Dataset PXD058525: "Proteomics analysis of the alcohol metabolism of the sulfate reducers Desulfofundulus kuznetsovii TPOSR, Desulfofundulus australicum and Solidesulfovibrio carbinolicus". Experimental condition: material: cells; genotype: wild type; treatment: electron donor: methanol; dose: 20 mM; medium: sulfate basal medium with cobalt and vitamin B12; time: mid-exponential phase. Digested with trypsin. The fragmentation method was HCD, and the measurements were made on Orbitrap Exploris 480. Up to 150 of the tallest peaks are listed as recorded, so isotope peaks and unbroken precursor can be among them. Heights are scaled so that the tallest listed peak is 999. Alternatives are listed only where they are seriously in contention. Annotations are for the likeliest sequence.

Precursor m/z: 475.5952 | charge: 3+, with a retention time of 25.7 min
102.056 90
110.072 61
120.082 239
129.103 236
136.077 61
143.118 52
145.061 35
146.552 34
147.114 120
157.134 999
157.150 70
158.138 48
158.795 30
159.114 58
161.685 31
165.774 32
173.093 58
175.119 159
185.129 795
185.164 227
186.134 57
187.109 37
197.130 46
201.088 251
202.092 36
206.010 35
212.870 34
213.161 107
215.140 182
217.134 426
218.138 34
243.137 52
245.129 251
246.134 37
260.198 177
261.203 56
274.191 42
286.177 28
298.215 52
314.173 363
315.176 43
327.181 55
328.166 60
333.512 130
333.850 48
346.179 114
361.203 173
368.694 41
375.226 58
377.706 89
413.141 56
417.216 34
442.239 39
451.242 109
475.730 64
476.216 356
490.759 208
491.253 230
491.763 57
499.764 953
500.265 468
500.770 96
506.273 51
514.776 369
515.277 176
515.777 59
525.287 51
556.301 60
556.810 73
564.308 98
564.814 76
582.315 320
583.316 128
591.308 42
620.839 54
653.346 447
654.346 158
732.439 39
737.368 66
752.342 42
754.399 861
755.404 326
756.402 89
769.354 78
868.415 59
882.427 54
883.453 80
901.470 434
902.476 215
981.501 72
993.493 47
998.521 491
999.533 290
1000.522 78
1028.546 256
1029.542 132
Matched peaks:
ion	m/z
y1+	175.119
y2+	274.191
y4+	525.287
y5+	582.315
y6+	653.346
y6++	327.181
y7+	754.399
y7++	377.706
y8+	901.470
y8++	451.242
y9+	998.521
y9++	499.764
y10++	556.301
y11++	620.839
b2+	185.129
b3+	314.173
y7-NH3+	737.368
y7-H2O++	368.694
y8-H2O+	883.453
y8-H2O++	442.239
y9-NH3+	981.501
y9-H2O++	490.759
y9-NH3++	491.253
a2+	157.134
a3+	286.177
int. TA	173.093
int. AE	201.088
int. EL-CO	215.140
int. PF-CO	217.134
int. EL	243.137
int. PF	245.129
int. PFT-H2O	328.166
int. PFT	346.179
int. PFTA	417.216
immonium E	102.056
immonium H	110.072
immonium F	120.082
a2+ isotope	158.138
b2+ isotope	186.134
int. AE isotope	202.092
int. PF-CO isotope	218.138
int. PF isotope	246.134
b3+ isotope	315.176
y9++ isotope	500.265
y9++ 2nd isotope	500.770
y5+ isotope	583.316
y6+ isotope	654.346
y7+ isotope	755.404
y7+ 2nd isotope	756.402
y8+ isotope	902.476
Candidate sequences:
1) LAELPFTAGNHVR (prob. 0.99)
Modified residues: none; Formula: C64H101N19O18; Calculated monoisotopic mass: 1423.7572 Da; Intensity explained: 70%; Bonds covered: 10 of 12; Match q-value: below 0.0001; From protein: Cardiolipin synthase (cls, A0A4P6HL53); Measured neutral mass: 1423.764 Da; Residues whose order the peaks leave open: L1-A2, N10-H11